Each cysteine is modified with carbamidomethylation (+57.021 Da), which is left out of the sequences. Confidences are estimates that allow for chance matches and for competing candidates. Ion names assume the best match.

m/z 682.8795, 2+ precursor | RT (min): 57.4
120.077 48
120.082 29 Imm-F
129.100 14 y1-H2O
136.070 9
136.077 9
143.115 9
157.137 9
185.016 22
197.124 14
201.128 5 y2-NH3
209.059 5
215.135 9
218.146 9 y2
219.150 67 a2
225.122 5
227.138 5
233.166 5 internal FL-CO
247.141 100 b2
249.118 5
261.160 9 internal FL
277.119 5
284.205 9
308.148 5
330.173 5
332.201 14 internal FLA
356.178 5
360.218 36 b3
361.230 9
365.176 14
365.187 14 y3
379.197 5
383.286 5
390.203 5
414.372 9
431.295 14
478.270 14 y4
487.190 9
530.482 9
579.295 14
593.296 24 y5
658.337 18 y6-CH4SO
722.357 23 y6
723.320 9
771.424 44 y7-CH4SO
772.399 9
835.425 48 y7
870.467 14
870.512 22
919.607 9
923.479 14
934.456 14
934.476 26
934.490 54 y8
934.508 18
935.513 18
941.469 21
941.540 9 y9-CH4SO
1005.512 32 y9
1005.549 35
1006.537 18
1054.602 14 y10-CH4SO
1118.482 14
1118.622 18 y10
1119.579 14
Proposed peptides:
1. VFLAVIEDLM[+15.9949]AK - 99%
Modified residues: oxidation on M10
Elemental formula: C63H105N13O18S
Calculated mass: 1363.7421 Da
Matched intensity: 53%
Cleavages seen: 9 of 11
Order not shown by the fragments: V1-F2, A11-K12

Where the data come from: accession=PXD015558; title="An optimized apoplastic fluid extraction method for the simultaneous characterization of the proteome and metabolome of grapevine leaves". The sample under study is from Vitis vinifera. Conditions of this sample: material: leaf apoplastic fluid; extract: apoplastic proteins, methanol/ammonium acetate precipitated, in-gel trypsin digest. Cleaved with trypsin. These spectra were measured on TripleTOF 6600.